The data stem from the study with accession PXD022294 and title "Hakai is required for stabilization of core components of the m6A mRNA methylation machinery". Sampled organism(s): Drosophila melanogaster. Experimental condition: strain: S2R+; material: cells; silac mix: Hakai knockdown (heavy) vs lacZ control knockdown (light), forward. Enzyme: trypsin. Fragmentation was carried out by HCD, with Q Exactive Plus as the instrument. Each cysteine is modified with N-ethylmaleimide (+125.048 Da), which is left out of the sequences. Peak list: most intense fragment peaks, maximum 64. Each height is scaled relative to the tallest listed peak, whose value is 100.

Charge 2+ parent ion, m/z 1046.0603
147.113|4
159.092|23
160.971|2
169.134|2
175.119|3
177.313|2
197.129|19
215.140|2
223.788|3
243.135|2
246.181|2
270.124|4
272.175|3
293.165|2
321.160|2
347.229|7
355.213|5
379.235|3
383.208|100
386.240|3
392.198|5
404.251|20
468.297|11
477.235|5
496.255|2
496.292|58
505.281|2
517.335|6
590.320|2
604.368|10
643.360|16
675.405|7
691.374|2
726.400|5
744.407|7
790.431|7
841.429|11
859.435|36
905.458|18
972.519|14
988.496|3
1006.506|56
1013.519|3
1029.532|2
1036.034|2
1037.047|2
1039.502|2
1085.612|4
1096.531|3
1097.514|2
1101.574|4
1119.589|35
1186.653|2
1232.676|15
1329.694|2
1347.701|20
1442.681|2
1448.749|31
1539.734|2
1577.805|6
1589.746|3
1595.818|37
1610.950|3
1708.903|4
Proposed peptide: [Delta:H(2)C(2)]-IGWIFTDLITDDASIGTVK [90%]
Calculated monoisotopic mass: 2090.0936 Da | Precursor mass error: +6.0 ppm | Intensity explained: 91% | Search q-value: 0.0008 | Taxon: Drosophila melanogaster | Residues the ladder does not order: I1-G2
Annotated peaks:
147.113|4 = y1
159.092|23 = immonium W
160.971|2 = ?
169.134|2 = a2
175.119|3 = ?
177.313|2 = ?
197.129|19 = b2
215.140|2 = IT internal
223.788|3 = ?
243.135|2 = ?
246.181|2 = y2
270.124|4 = ?
272.175|3 = ?
293.165|2 = ?
321.160|2 = ?
347.229|7 = y3
355.213|5 = a3
379.235|3 = ?
383.208|100 = b3
386.240|3 = y4-H2O
392.198|5 = ?
404.251|20 = y4
468.297|11 = a4
477.235|5 = IFTD internal
496.255|2 = ?
496.292|58 = b4
505.281|2 = ?
517.335|6 = y5
590.320|2 = ?
604.368|10 = y6
643.360|16 = b5
675.405|7 = y7
691.374|2 = ?
726.400|5 = b6-H2O
744.407|7 = b6
790.431|7 = y8
841.429|11 = b7-H2O
859.435|36 = b7
905.458|18 = y9
972.519|14 = b8
988.496|3 = y10-H2O
1006.506|56 = y10
1013.519|3 = ?
1029.532|2 = ?
1036.034|2 = ?
1037.047|2 = precursor-H2O++
1039.502|2 = ?
1085.612|4 = b9
1096.531|3 = ?
1097.514|2 = ?
1101.574|4 = y11-H2O
1119.589|35 = y11
1186.653|2 = b10
1232.676|15 = y12
1329.694|2 = y13-H2O
1347.701|20 = y13
1442.681|2 = ?
1448.749|31 = y14
1539.734|2 = ?
1577.805|6 = y15-H2O
1589.746|3 = ?
1595.818|37 = y15
1610.950|3 = ?
1708.903|4 = y16